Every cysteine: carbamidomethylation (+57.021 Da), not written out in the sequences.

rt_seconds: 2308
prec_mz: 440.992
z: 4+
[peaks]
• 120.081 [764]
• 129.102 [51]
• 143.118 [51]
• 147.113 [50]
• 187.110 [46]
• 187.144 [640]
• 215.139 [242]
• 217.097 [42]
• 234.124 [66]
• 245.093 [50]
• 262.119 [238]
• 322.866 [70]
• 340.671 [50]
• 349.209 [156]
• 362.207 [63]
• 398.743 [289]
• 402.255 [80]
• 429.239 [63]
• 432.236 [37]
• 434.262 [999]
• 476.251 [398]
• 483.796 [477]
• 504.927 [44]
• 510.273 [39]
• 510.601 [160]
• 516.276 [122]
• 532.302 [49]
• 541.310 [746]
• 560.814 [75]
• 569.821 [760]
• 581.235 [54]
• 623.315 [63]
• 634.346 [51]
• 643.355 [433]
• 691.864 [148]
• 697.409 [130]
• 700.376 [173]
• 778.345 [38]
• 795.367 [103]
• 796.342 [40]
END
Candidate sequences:
* TIFNFGDVAVGHRSIK (prob. 0.99)
Modified residues: none; Intensity explained: 92%; Bonds covered: 10 of 15; Observed mass: 1759.939 Da
Marked peaks:
  147.11 y1
  697.41 y6
  349.21 y6 2+
  398.74 y7 2+
  434.26 y8 2+
  483.80 y9 2+
  322.87 y9 3+
  541.31 y10 2+
  569.82 y11 2+
  643.36 y12 2+
  429.24 y12 3+
  700.38 y13 2+
  516.28 y14 3+
  215.14 b2
  362.21 b3
  476.25 b4
  623.32 b5
  795.37 b7
  129.10 y1-H2O
  532.30 y10-H2O 2+
  560.81 y11-H2O 2+
  634.35 y12-H2O 2+
  691.86 y13-NH3 2+
  778.35 b7-NH3
  187.14 a2
  234.12 int(FN-CO)
  262.12 int(FN)
  120.08 immonium F

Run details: Peptide fragmentation: HCD. Source: synthetic peptides.